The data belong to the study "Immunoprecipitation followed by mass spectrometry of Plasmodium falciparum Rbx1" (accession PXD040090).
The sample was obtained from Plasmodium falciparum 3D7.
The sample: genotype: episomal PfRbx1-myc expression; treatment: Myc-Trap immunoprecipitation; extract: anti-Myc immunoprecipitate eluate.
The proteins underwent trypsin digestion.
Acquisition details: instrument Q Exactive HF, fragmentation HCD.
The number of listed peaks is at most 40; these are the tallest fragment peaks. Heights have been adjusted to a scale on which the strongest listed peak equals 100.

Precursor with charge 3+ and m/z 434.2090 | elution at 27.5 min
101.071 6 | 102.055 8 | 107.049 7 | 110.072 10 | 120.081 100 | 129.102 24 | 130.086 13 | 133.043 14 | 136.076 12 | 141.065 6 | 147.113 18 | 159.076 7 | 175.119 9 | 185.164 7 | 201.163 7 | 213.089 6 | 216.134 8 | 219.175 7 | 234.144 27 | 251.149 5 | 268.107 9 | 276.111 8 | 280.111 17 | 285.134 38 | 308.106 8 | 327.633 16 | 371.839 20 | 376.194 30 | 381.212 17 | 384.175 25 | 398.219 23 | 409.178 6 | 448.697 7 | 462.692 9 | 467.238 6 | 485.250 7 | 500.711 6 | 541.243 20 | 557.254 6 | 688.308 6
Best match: FHLSQFC[+57.0215]FSK
Match confidence: 99%
Calculated monoisotopic mass: 1299.6070 Da
Matched intensity: 63%
Backbone bonds with an ion: 8 of 9
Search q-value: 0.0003
Measured neutral mass: 1299.605 Da
Order not shown by the fragments: F1-H2
Assignments: 147.113 is y1 | 234.144 is y2 | 381.212 is y3 | 541.243 is y4 | 688.308 is y5 | 285.134 is b2 | 398.219 is b3 | 485.250 is b4 | 129.102 is y1-H2O | 130.086 is y1-NH3 | 216.134 is y2-H2O | 467.238 is b4-H2O | 251.149 is HL internal | 280.111 is FC[+57.0215]-CO internal | 308.106 is FC[+57.0215] internal | 101.071 is Q immonium | 110.072 is H immonium | 120.081 is F immonium | 133.043 is C(cam) immonium